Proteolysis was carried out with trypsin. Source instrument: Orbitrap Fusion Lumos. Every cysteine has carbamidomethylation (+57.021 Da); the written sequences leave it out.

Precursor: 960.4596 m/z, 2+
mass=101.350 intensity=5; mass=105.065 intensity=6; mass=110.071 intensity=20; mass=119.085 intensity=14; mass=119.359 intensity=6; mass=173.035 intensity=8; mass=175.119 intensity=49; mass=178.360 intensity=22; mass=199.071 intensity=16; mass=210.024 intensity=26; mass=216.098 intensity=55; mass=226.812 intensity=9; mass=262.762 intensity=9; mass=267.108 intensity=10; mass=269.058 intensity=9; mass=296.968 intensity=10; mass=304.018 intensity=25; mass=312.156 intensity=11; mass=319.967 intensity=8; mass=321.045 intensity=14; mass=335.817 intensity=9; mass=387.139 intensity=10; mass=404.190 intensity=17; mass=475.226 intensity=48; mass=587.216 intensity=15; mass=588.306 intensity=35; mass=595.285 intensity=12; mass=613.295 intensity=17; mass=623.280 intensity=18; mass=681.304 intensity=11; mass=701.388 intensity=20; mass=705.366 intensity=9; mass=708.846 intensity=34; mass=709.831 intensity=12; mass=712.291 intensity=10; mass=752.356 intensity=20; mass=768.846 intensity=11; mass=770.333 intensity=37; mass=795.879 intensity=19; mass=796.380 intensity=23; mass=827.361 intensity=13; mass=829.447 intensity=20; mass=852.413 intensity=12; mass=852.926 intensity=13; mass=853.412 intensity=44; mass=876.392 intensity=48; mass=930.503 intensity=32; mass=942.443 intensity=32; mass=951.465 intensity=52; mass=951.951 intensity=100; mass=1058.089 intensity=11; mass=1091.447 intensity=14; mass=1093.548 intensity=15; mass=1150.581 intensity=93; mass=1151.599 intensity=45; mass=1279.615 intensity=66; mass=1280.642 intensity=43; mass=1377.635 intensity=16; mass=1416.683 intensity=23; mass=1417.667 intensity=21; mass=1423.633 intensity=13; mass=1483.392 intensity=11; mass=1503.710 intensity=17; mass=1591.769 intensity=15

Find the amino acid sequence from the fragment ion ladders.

With m/z 960.4596 and charge 2+, the precursor has a neutral mass of 1918.905 Da.

Reading from the C-terminal end, the y series starts at water plus a proton (19.018):
y1 175.119: +156.101 = R
y3 404.190: +229.071 = a gap consistent with D + N
y4 475.226: +71.036 = A
y5 588.306: +113.080 = L/I
y6 701.388: +113.082 = L/I
y7 829.447: +128.059 = Q
y8 930.503: +101.056 = T
y9 1093.548: +163.045 = Y
y10 1150.581: +57.033 = G
y11 1279.615: +129.034 = E
y12 1416.683: +137.068 = H
y13 1503.710: +87.027 = S
The last y ion falls 416.20 short of MH+, which corresponds to a gap (residues unknown)

We read the b series from the N-terminus, starting from a proton (1.007):
b? 770.333: +769.326 = a gap (residues unknown)
b? 827.361: +57.028 = G

These singly charged ions give only part of the sequence: [416.20 Da]SHEGYTQLLA[229.071 Da]R. Read L as L or I.

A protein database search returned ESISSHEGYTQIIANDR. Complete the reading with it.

The gap of 416.20 is ESIS, calculated 416.191.
The gap of 229.071 is ND, calculated 229.070.
Its calculated mass is 1918.902 Da, and the precursor gives 1918.905.

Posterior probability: 99%
Marked peaks: 110.071 [H immonium], 175.119 [y1], 199.071 [b2-H2O], 267.108 [internal HE], 312.156 [b3-H2O], 404.190 [y3], 475.226 [y4], 588.306 [y5], 623.280 [b6-H2O], 701.388 [y6], 708.846 [y12++], 752.356 [y13++], 770.333 [b7], 795.879 [y14++], 796.380 [y14++ iso1], 827.361 [b8], 829.447 [y7], 852.413 [y15++], 930.503 [y8], 951.465 [precursor-H2O++], 951.951 [precursor-NH3++], 1091.447 [b10], 1093.548 [y9], 1150.581 [y10], 1279.615 [y11], 1416.683 [y12], 1503.710 [y13]